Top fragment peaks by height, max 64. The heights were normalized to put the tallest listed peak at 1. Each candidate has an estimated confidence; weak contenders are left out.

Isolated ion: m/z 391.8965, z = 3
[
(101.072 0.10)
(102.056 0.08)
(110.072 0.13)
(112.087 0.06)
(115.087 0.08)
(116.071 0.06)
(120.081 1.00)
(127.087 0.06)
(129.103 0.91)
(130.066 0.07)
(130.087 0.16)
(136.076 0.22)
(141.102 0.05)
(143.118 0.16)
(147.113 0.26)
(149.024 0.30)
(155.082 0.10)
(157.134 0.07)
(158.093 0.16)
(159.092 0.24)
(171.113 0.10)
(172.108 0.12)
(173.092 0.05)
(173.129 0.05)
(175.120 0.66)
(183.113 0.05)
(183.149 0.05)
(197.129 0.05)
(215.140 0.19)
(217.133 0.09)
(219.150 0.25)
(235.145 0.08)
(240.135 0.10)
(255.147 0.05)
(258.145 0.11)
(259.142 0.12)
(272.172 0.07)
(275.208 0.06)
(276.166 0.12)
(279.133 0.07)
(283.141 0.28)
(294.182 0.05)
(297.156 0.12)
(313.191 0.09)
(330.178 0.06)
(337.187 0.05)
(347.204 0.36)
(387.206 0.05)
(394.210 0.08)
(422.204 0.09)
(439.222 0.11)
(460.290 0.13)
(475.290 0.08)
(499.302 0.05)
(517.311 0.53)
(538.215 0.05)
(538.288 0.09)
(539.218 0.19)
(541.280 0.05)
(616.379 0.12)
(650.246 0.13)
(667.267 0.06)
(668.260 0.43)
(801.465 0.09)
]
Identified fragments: {"y1": 175.120, "y3": 347.204, "y4": 460.290, "y5": 517.311, "y6": 616.379, "y8": 801.465, "b2": 276.166, "y1-NH3": 158.093, "y3-NH3": 330.178, "y5-H2O": 499.302, "b2-NH3": 259.142, "b5-NH3": 541.280, "int PGQ": 283.141, "imm. Q": 101.072, "imm. R-NH3": 112.087, "imm. F": 120.081}
Best candidate: FKPGQVGLATR - confident
PTMs: none
Molecular formula: C53H88N16O14
Bond coverage: 7 of 10
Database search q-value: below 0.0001
From protein: Multifunctional tryptophan biosynthesis protein (trp-1, P00908)
Residues: 661-671
Precursor neutral mass: 1172.668 Da
Order taken from the database: F1-K2, G4-Q5, A9-T10

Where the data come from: The sample under study is from Neurospora crassa. Conditions of this sample: strain: FGSC 2489; genotype: wild type; medium: Vogel's salts, pre-grown on 2% sucrose; treatment: D-xylose; dose: 2 mM; time: 2 minute. enzyme=trypsin. Source instrument: Q Exactive.